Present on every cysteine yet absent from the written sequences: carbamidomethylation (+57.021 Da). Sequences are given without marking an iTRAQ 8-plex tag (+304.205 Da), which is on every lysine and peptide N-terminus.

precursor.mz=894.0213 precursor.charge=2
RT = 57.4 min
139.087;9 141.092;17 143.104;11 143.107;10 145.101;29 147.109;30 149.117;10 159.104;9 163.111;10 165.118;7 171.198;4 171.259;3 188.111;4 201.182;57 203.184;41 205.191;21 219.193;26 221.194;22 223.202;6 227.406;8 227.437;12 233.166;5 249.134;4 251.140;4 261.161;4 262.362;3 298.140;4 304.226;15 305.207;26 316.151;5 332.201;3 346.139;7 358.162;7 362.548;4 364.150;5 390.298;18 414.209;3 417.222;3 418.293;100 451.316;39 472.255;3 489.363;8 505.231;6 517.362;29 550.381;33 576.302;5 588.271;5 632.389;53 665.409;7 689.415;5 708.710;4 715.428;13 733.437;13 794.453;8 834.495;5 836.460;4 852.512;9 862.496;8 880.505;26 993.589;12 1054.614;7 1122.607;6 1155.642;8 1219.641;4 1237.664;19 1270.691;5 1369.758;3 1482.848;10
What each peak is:
451.316	y1
550.381	y2
665.409	y3
794.453	y4
1054.614	y6
1155.642	y7
1270.691	y8
1369.758	y9
418.293	b1
517.362	b2
632.389	b3
733.437	b4
880.505	b5
993.589	b6
1237.664	b8
715.428	b4-H2O
862.496	b5-H2O
1219.641	b8-H2O
390.298	a1
489.363	a2
852.512	a5
233.166	FL-CO internal
261.161	FL internal
298.140	VDT-H2O internal
316.151	VDT internal
346.139	DTF-H2O internal
358.162	LED internal
364.150	DTF internal
505.231	FLED internal
Best candidate: LVDTFLEDVK
Confidence: 99%
Mods: only the fixed ones
Molecular formula: C68[13C]14H135N17[15N]2O24
Calculated monoisotopic mass: 1786.0338 Da
Mass error: -3.2 ppm
Share of listed intensity explained: 50%
Cleavages seen: 9 of 9
Neutral mass: 1786.028 Da
Order not shown by the fragments: none

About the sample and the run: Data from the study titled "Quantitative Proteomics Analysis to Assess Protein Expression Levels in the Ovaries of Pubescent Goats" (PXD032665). In terms of species, the sample is from Capra hircus. Conditions of this sample: strain: Anhui white goat; material: ovary; itraq mix: prepubertal and pubertal ovaries. The sample was digested using trypsin. Data acquired on Q Exactive HF.